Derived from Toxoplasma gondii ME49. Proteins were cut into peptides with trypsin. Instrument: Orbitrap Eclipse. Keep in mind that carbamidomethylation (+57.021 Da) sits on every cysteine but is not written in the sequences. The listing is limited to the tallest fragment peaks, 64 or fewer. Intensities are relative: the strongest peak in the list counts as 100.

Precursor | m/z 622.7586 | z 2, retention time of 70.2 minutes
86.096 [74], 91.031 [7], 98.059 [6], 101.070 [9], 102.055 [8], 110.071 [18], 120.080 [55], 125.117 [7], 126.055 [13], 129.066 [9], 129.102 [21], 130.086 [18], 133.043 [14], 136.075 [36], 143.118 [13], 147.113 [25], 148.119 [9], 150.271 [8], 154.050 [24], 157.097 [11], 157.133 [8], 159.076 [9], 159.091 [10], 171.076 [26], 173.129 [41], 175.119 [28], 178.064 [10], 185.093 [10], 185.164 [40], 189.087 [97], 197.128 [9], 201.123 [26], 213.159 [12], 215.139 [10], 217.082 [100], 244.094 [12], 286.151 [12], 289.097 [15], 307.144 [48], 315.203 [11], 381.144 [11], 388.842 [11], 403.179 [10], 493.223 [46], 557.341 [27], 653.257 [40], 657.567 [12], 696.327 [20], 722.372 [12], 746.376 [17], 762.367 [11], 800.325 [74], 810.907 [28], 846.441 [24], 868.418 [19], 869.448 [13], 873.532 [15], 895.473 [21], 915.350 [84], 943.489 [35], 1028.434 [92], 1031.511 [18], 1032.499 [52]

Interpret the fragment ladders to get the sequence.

Precursor: m/z 622.7586; charge: 2+; neutral mass: 1243.503 Da.

y ladder, starting at 19.018 for water plus a proton, read from the C-terminus:
y1 147.113: +128.095 = K
y2 307.144: +160.031 = C(+57.02)
y3 493.223: +186.079 = W
y4 653.257: +160.034 = C(+57.02)
y5 800.325: +147.068 = F
y6 915.350: +115.025 = D
y7 1028.434: +113.084 = L/I
MH+ minus the last y ion: 216.08 = possibly D + T, or E + S (order not shown)

What the steps support is [216.08]LDFCWCK; they leave the rest open. Each L may be isoleucine.

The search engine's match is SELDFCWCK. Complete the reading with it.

216.08: SE, 216.075 by calculation
Total: 1243.500 Da calculated, 1243.503 Da from the precursor.

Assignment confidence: almost certain, 99%
Fragment assignments:
86.096 → immonium L/I
102.055 → immonium E
120.080 → immonium F
129.102 → y1-H2O
130.086 → y1-NH3
133.043 → immonium C(cam)
147.113 → y1
159.091 → immonium W
189.087 → a2
217.082 → b2
307.144 → y2
493.223 → y3
653.257 → y4
800.325 → y5
915.350 → y6
1028.434 → y7